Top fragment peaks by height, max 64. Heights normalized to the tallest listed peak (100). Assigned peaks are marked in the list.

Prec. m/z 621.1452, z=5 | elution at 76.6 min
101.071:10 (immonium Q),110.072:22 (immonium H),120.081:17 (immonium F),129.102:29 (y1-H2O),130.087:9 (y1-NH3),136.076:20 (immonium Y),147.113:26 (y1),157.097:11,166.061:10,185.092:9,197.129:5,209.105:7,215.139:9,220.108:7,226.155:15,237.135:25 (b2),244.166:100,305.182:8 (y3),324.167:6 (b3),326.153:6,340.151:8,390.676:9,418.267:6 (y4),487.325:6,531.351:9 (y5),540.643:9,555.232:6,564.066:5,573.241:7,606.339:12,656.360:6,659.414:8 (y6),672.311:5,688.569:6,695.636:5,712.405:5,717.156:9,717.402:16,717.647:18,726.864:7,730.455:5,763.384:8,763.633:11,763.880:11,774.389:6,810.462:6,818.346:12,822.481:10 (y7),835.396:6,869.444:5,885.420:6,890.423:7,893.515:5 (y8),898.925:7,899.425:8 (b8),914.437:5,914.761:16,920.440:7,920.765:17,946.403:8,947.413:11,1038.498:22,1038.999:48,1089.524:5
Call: VHSPYEVSIRQRFIGKPDVAYQLISAK (0.90)
Monoisotopic mass: 3100.6822 Da
Error: +2.4 ppm
Matched intensity: 29%
Bond coverage: 10 of 26
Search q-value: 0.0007
Order not fixed by the main ion series: V1-H2, P4-S8, I9-V19, S25-A26

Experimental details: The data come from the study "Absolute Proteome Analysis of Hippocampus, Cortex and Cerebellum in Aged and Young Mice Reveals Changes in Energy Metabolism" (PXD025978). Organism: Mus musculus. Brain regions lysed in SDS; MED FASP digestion with LysC then trypsin without cysteine alkylation; LC-MS/MS on Q Exactive HF; MaxQuant analysis with total protein approach quantification. Experimental condition: strain: C57BL/10J; extract: SDS lysate, MED FASP LysC and trypsin digest. For digestion, trypsin was used. Run on Q Exactive HF, fragmented with HCD.